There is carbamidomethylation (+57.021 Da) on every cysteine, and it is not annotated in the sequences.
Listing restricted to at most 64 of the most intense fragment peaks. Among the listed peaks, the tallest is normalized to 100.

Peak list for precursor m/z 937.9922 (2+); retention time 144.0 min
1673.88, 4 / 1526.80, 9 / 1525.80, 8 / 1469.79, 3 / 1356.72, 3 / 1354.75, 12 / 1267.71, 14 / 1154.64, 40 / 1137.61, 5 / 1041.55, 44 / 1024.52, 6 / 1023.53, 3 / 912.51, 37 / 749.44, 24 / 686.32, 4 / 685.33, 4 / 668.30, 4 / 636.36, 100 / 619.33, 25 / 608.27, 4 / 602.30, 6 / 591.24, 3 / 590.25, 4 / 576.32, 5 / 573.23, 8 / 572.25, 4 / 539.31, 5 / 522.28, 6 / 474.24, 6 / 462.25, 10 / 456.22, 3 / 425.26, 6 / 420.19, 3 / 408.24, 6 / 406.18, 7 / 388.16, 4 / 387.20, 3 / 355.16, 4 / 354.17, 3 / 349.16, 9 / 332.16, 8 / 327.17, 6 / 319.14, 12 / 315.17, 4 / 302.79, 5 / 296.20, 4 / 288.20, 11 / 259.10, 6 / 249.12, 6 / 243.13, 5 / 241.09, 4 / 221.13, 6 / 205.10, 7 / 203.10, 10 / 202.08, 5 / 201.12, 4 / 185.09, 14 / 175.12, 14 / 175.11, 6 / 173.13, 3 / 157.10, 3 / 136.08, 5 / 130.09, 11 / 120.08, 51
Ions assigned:
120.08: F immonium
136.08: Y immonium
173.13: internal SL-CO
175.11: a2+
175.12: y1+
185.09: b2-H2O+
201.12: internal SL
202.08: internal NS
203.10: b2+
205.10: internal FG
221.13: internal TF-CO
241.09: internal GNS-H2O
243.13: internal LE
249.12: internal TF
259.10: internal GNS
288.20: y2+
315.17: internal NSL
319.14: internal FGN
332.16: b3-H2O+
349.16: internal PNH
408.24: y3-NH3+
420.19: internal TFGN
425.26: y3+
462.25: internal IPNH
522.28: y4-NH3+
539.31: y4+
590.25: b6-H2O+
591.24: b6-NH3+
608.27: b6+
619.33: y5-NH3+
636.36: y5+
749.44: y6+
912.51: y7+
1023.53: y8-H2O+
1024.52: y8-NH3+
1041.55: y8+
1137.61: y9-NH3+
1154.64: y9+
1267.71: y10+
1354.75: y11+
1525.80: y13+
1526.80: y13+ isotope
Peptide matches: {"TTFGNSLLEYIPNHLR": "99%"}
Chemical formula: C85H131N23O25
Monoisotopic mass: 1873.9686 Da
Precursor error: +0.6 ppm
Share of listed intensity explained: 84%
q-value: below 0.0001
Source protein: Type IV secretion system protein (pilX11, B1VJ56)
Protein positions: 177-192
Observed mass: 1873.970 Da

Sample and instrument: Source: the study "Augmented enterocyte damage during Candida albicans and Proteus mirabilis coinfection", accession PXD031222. The study covers Candida albicans and Proteus mirabilis HI4320. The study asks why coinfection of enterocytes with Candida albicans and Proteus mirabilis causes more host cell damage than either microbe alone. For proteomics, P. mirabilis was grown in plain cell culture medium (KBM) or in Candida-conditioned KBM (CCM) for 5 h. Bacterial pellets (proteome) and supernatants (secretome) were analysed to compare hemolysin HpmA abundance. Conditions of this sample: strain: HI4320; medium: KBM cell culture medium; treatment: none (unconditioned medium); time: 5 h. Proteins were subjected to digestion with trypsin. Spectra were acquired on Q Exactive HF.